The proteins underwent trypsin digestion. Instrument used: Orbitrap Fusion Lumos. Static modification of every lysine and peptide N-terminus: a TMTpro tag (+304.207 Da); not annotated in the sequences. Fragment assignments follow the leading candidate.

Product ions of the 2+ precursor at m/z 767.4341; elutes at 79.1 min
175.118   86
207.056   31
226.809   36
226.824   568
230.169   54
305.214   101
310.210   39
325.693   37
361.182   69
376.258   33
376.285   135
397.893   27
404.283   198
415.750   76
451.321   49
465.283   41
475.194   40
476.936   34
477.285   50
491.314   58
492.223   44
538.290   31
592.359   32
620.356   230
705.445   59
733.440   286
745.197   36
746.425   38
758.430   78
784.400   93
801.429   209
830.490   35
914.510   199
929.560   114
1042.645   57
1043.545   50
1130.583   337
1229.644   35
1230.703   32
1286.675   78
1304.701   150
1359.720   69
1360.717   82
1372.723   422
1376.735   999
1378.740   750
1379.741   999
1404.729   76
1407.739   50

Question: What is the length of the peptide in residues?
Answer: Number of residues: 11.

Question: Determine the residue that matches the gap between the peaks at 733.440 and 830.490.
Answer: They sit 97.050 apart, and that matches proline (P) (residue mass 97.053).

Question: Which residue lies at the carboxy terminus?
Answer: Arginine, written R.

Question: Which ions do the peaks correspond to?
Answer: y1 (175.118); y3 (361.182); y4 (492.223); y7 (801.429); y8 (914.510); y9 (1043.545); y10 (1130.583); b1 (404.283); b2 (491.314); b3 (620.356); b4 (733.440); b5 (830.490); b6 (929.560); b7 (1042.645); b9 (1230.703); y4-NH3 (475.194); y7-NH3 (784.400); a1 (376.285); a3 (592.359); a4 (705.445); parent-H2O++ (758.430); internal LPV (310.210); whole tag (305.214)

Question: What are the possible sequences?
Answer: VSELPVLMGER - 99%

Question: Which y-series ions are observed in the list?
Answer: y1, y3, y4, y7, y8, y9 and y10.